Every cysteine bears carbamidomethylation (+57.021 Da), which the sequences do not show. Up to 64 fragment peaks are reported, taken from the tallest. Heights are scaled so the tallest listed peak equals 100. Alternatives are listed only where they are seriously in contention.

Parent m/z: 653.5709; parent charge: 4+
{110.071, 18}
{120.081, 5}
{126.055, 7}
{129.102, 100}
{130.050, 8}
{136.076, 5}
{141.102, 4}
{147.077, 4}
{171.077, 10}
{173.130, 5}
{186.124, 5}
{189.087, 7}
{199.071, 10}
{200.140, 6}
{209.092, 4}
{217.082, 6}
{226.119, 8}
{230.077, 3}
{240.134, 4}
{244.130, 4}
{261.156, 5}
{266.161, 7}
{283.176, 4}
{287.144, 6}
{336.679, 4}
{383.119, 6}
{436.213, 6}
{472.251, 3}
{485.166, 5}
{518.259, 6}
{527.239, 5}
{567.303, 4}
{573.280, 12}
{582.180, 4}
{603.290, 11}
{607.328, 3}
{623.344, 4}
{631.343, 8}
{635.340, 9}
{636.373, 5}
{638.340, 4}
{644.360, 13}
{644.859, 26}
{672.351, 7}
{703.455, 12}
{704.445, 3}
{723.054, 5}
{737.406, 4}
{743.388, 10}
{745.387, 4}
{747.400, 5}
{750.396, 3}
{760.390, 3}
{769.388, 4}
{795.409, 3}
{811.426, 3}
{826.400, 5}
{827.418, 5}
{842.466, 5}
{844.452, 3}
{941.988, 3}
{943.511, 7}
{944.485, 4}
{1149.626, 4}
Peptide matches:
* ESDNGNIM[Oxidation]IQKHDGITVAVHKMAS (probable)
Modifications: oxidation on M8; Molecular formula: C108H179N33O38S2; Mass error: +0.6 ppm; Intensity explained: 22%; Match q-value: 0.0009; Neutral mass: 2610.254 Da; Order taken from the database: E1-S2, D3-I9, K11-I15, H20-S24
Peak annotations: 110.071 = H immonium, 189.087 = a2+, 199.071 = b2-H2O+, 217.082 = b2+, 287.144 = y5++, 336.679 = y6++, 472.251 = y9++, 485.166 = b5-H2O+, 573.280 = y5+, 672.351 = y6+, 743.388 = y7+, 747.400 = y14++, 811.426 = y15++, 842.466 = y8+, 943.511 = y9+

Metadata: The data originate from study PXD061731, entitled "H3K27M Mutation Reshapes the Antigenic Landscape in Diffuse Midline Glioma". The biological material was derived from Homo sapiens. Sample details: strain: BT245; material: cells; genotype: H3K27M knockout (mutant H3F3A allele disrupted); health: diffuse midline glioma, H3K27-altered; treatment: untreated; medium: tumour stem medium; extract: HLA class I immunoprecipitation (W6/32). The samples were not digested with a protease. Data were collected with HCD fragmentation on Orbitrap Exploris 480.